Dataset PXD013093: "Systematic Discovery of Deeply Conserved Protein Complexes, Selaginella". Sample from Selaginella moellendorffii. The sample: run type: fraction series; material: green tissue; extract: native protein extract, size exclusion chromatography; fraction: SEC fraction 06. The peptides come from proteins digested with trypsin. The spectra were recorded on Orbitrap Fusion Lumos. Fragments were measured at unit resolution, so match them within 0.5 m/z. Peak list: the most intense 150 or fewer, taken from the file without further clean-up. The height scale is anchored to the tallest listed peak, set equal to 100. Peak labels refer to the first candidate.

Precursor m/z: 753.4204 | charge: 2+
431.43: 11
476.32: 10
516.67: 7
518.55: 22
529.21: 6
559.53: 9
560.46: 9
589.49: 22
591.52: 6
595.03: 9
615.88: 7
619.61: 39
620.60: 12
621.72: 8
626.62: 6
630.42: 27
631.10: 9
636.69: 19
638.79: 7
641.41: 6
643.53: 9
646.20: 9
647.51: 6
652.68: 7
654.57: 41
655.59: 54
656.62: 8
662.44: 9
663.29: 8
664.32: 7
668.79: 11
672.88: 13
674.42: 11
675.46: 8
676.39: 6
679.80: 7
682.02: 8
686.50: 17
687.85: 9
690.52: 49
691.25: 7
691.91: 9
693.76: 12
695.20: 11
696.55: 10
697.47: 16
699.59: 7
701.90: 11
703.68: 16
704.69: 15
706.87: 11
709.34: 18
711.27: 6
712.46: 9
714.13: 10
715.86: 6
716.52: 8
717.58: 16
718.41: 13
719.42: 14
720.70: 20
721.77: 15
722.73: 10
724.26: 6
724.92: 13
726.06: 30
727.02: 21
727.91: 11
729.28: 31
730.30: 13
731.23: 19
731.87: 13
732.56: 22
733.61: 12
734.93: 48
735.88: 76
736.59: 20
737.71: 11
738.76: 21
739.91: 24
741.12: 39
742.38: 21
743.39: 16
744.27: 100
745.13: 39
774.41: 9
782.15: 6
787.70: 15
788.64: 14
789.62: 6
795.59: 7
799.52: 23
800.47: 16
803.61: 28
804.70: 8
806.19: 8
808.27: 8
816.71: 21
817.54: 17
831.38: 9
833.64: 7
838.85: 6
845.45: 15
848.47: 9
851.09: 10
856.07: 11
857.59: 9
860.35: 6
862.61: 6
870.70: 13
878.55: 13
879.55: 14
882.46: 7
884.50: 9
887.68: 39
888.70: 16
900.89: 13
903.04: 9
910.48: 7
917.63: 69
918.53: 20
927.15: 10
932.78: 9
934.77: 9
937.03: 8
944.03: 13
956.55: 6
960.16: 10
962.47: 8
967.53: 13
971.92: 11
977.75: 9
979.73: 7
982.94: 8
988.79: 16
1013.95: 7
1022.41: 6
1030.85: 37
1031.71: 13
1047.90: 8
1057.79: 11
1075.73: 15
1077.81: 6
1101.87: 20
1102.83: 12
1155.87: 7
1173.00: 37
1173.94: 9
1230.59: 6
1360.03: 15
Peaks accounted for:
y4: 431.43
b5: 476.32
y5: 518.55
b6: 589.49
y6: 619.61
y6 isotope: 620.60
y13^2: 636.69
b7-17: 686.50
y7: 690.52
prec-18^2: 744.27
y8: 803.61
y8 isotope: 804.70
b8: 816.71
b9: 887.68
b9 isotope: 888.70
y9: 917.63
y9 isotope: 918.53
b10: 988.79
y10: 1030.85
y10 isotope: 1031.71
b11: 1075.73
y11: 1101.87
y11 isotope: 1102.83
y12-17: 1155.87
y12: 1173.00
y12 isotope: 1173.94
Candidates:
1. AYVAALNLATSNGIK [99%]
PTMs: none | Molecular formula: C67H112N18O21 | Mass error: +0.9 ppm | Explained intensity: 29% | Cleavages seen: 10 of 14 | Species: Selaginella moellendorffii | Neutral mass: 1504.826 Da | Residues the ladder does not order: A1-Y2, N12-K15